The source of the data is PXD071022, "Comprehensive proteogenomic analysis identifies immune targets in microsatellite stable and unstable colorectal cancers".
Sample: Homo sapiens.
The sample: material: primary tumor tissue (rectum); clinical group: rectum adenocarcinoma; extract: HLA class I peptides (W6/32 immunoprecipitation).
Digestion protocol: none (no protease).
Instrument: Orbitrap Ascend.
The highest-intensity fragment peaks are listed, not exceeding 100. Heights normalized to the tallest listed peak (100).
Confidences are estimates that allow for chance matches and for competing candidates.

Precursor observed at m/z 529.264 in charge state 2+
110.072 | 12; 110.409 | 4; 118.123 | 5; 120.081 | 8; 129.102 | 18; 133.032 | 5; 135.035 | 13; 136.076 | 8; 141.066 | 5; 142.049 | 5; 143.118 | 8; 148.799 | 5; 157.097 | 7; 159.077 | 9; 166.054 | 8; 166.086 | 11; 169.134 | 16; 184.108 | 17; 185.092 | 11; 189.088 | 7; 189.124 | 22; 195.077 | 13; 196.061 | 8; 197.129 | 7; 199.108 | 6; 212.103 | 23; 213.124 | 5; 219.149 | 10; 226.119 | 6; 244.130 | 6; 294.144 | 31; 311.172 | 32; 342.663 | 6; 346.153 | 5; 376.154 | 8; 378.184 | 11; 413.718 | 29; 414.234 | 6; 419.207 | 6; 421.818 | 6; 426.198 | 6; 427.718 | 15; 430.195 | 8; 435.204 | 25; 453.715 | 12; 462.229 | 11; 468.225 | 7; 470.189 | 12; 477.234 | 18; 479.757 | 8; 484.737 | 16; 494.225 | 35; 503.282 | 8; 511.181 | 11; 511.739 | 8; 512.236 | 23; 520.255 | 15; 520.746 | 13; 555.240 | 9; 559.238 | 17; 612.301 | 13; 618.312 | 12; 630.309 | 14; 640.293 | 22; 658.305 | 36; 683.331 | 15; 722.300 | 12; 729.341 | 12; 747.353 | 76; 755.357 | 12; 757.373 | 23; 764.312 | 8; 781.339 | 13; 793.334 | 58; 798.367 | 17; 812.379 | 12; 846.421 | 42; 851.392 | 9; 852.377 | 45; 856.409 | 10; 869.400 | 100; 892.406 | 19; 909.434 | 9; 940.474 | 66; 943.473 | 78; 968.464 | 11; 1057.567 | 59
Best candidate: NPVEDKDAVA (99%)
Mods: none; Formula: C44H72N12O18; Matched intensity: 51%; Bond coverage: 9 of 9; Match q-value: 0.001; Order not shown by the fragments: none
Matched peaks:
869.400: b8
943.473: y9
747.353: y7
940.474: a9
852.377: b8-NH3
846.421: y8
311.172: b3
294.144: b3-NH3
435.204: b8²⁺
212.103: b2
189.124: y2
184.108: a2
798.367: b7
169.134: internal PV-CO
484.737: b9²⁺
683.331: b6
520.255: p-H2O²⁺
520.746: p-NH3²⁺
781.339: b7-NH3
195.077: b2-NH3
729.341: y7-H2O
618.312: y6
968.464: b9
555.240: b5
851.392: b8-H2O
430.195: internal DKDA
503.282: y5
197.129: internal PV
426.198: b8-H2O²⁺
414.234: internal KDAV
244.130: internal DK